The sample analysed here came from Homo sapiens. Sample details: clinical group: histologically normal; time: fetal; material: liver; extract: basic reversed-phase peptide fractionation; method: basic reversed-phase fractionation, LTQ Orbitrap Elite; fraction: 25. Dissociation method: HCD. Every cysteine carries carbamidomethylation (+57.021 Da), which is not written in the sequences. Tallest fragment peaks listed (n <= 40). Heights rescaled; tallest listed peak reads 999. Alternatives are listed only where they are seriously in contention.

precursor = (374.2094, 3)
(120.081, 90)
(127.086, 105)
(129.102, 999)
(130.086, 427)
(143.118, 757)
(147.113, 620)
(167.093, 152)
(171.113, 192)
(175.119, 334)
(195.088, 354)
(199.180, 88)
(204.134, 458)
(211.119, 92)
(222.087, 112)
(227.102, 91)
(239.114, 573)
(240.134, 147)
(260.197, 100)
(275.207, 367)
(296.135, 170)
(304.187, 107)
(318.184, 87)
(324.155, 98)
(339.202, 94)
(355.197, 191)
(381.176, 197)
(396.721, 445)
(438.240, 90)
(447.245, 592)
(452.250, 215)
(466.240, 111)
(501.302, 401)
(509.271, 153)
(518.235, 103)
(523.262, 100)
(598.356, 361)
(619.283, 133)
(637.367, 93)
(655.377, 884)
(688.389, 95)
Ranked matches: {"GGITHGPPEKK": "99%"}
Modified residues: none; Chemical formula: C49H81N15O15; Monoisotopic mass: 1119.6037 Da; Protein: Very long-chain specific acyl-CoA dehydrogenase, mitochondrial (ACADVL, P49748); Species: Homo sapiens
Ions assigned:
mz,ion
147.113,y1 +K
275.207,y2 +K
501.302,y4 +PE
598.356,y5 +P
655.377,y6 +G
396.721,y7^2 +H
447.245,y8^2 +T
466.240,b5
523.262,b6 +G
129.102,y1-H2O
130.086,y1-NH3
637.367,y6-H2O
438.240,y8-H2O^2
143.118,int. GI-CO
167.093,int. HG-CO
171.113,int. GI
195.088,int. HG
211.119,int. TH-CO
227.102,int. PE
239.114,int. TH
296.135,int. THG
324.155,int. PPE
355.197,int. PEK
381.176,int. GPPE
452.250,int. PPEK